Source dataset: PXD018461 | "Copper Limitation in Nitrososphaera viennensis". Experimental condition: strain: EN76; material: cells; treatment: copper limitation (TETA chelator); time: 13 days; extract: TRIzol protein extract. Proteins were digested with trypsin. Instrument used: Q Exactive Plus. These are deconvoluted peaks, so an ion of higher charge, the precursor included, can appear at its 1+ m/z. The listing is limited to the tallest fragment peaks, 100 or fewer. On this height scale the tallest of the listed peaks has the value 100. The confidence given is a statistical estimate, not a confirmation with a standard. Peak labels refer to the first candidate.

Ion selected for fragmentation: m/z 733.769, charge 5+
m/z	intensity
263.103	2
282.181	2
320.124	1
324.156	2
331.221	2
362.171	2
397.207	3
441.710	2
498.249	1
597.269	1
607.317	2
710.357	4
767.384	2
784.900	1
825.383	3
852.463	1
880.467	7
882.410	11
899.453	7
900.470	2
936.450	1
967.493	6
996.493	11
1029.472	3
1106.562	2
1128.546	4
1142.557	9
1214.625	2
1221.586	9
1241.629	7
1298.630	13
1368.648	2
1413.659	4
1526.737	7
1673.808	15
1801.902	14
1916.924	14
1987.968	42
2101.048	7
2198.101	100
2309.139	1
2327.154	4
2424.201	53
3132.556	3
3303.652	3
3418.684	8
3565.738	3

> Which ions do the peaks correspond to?
331.22 (y2), 899.45 (y7), 1298.63 (y11), 1413.66 (y12), 1526.74 (y13), 1673.81 (y14), 1801.90 (y15), 1916.92 (y16), 1987.97 (y17), 2101.05 (y18), 2198.10 (y19), 2327.15 (y20), 2424.20 (y21), 3303.65 (y30), 3418.68 (y31), 3565.74 (y32), 362.17 (b3), 1128.55 (b11), 1241.63 (b12), 2309.14 (y20-H2O), 263.10 (FD internal), 282.18 (PIA internal), 320.12 (FDG internal), 324.16 (PEP internal), 397.21 (GLPE internal)

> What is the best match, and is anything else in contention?
VFDGLGRPNDGLPEPIADKFLDVNGEPMNPERR
ID confidence: 0.99